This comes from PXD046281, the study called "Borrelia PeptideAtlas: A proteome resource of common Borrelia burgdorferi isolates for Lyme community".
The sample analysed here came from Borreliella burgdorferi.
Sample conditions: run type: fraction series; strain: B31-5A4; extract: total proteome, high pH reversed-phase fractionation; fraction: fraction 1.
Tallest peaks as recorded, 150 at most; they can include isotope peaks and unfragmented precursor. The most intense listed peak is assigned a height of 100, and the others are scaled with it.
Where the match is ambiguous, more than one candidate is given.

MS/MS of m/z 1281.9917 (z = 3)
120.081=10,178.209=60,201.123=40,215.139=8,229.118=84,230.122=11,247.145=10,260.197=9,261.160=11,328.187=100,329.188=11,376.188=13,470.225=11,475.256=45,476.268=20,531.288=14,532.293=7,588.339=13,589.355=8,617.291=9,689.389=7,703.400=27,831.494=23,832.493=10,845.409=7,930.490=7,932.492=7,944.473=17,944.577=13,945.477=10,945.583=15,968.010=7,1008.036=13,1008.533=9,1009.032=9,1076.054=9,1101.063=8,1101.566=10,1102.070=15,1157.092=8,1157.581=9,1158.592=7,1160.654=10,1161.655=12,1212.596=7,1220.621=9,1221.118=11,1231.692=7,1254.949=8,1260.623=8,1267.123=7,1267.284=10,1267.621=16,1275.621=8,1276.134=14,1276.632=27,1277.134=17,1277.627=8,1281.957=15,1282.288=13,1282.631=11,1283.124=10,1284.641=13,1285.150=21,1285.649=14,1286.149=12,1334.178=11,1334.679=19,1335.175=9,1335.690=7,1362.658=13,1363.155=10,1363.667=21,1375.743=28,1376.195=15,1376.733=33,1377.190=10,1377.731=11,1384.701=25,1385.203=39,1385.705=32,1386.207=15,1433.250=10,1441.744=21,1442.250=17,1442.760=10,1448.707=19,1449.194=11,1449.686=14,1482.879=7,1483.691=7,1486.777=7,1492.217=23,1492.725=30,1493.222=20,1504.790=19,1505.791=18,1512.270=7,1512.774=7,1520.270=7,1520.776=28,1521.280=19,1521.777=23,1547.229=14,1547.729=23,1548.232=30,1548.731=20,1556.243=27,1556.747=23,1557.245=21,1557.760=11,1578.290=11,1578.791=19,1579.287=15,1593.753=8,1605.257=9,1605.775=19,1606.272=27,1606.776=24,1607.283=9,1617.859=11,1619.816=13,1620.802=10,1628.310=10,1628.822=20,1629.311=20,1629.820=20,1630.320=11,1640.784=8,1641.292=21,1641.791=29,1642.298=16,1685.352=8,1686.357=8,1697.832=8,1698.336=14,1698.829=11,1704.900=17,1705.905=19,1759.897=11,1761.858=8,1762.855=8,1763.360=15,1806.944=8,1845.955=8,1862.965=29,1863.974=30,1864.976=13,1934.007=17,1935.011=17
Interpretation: DLVFLTDGTITVQQYNTAGTSLEGSASEIKNLSELK via the M+1 peak
Reliability: 0.90
PTMs: none
Intensity explained: 51%
Residues the ladder does not order: D1-L2, G8-I10, Q14-T17, G19-T20, G24-S25, S27-E28, S33-E34, L35-K36
Identified fragments: y2 260.197, y4 476.268, y5 589.355, y6 703.400, y7 831.494, y8 944.577, y10 1160.654, y11 1231.692, y13 1375.743, y14 1504.790, y15 1617.859, y16 1704.900, y18 1862.965, y19 1934.007, y23++ 1220.621, y24++ 1284.641, y25++ 1334.178, y26++ 1384.701, y29++ 1520.270, y31++ 1628.310, b2 229.118, b3 328.187, b4 475.256, b5 588.339, b6 689.389, y14-H2O 1486.777, y18-NH3 1845.955, y26-NH3++ 1376.195, y31-NH3++ 1619.816, b9-H2O 944.473, a2 201.123, int. LT 215.139, int. VF 247.145, int. FL 261.160, int. TVQ 329.188, F immonium 120.081, b2 isotope 230.122, y7 isotope 832.493, b9-H2O isotope 945.477, y8 isotope 945.583, y10 isotope 1161.655, y23++ isotope 1221.118, y24++ isotope 1285.150, y24++ 2nd isotope 1285.649, y24++ 3rd isotope 1286.149, y25++ isotope 1334.679, y25++ 2nd isotope 1335.175, y25++ 3rd isotope 1335.690, y13 isotope 1376.733, y13 2nd isotope 1377.731, y26++ isotope 1385.203, y26++ 2nd isotope 1385.705, y26++ 3rd isotope 1386.207, y14 isotope 1505.791, y29++ isotope 1520.776, y29++ 2nd isotope 1521.280, y29++ 3rd isotope 1521.777, y31++ isotope 1628.822, y31++ 2nd isotope 1629.311, y31++ 3rd isotope 1629.820, y16 isotope 1705.905, y18 isotope 1863.974, y18 2nd isotope 1864.976, y19 isotope 1935.011